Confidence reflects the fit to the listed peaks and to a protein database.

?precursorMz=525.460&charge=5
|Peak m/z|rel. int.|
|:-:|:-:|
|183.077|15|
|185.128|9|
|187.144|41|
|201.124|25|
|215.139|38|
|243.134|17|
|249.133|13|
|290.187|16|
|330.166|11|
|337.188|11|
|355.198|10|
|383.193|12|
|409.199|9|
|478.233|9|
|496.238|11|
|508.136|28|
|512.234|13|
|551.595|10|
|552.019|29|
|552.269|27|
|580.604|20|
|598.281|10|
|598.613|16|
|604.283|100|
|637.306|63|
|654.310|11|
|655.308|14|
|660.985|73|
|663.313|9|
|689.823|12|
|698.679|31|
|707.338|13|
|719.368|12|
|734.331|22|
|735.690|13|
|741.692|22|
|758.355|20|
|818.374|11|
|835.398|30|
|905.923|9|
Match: EASLELAVASHHAHGEHQNSETLR
Estimated probability: 90%
Mods: none; Theoretical neutral mass: 2622.2535 Da; Explained intensity: 66%; Protein match: FXNA-like protease (WBGene00092645, A0A2A6CW50); Observed mass: 2622.264 Da; Residues the ladder does not order: E1-L4, H14-Q18, N19-R24
Fragment assignments:
- 604.28: y16 3+
- 660.99: y18 3+
- 637.31: y17 3+
- 187.14: internal-TL-CO
- 215.14: internal-TL
- 698.68: y19 3+
- 201.12: internal-SL
- 741.69: y20 3+
- 580.60: y15 3+
- 758.36: y13 2+
- 243.13: internal-LE
- 183.08: b2-H2O
- 512.23: b5-H2O
- 689.82: y12 2+
- 719.37: y6
- 383.19: b4-H2O
- 818.37: y14-NH3 2+
- 654.31: y11 2+
- 330.17: internal-SLE
- 551.60: y14 3+
- 905.92: y16 2+
- 185.13: internal-LA

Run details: The study covers Caenorhabditis briggsae and Pristionchus pacificus. Gravid adult lysate immunoprecipitation; short SDS-PAGE run, in-gel trypsin digestion, StageTip desalting; nano-LC C18 94 min gradient on Q Exactive Plus, top 10 data-dependent acquisition, label-free quantification with MaxQuant. Proteins were digested with trypsin. Instrument: Q Exactive Plus, HCD.